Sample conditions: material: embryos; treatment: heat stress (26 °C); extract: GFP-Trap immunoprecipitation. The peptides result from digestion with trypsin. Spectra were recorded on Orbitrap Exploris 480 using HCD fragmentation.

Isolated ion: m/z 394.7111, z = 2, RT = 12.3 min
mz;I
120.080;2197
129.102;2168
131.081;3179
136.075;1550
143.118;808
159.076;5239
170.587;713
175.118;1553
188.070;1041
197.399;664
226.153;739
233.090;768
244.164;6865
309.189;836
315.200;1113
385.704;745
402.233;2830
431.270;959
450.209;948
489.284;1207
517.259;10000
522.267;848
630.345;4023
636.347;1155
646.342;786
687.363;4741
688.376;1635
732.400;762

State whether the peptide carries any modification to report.
Yes. To be listed: deamidation on N4.

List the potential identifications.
{"TGLN(deam)SAPK": "99%"}

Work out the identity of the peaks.
y1-H2O 129.102, a2 131.081, b2 159.076, y2-H2O 226.153, y2 244.164, y3 315.200, precursor-H2O²⁺ 385.704, y4 402.233, y5 517.259, y6 630.345, y7 687.363

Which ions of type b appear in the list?
b2.

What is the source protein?
UDP-Glucose Glycoprotein glucosylTransferase (uggt-1, Q9GPA0), residues 587 to 594.

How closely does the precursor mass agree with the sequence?
The expected m/z is 394.7111, making the error +0.1 ppm.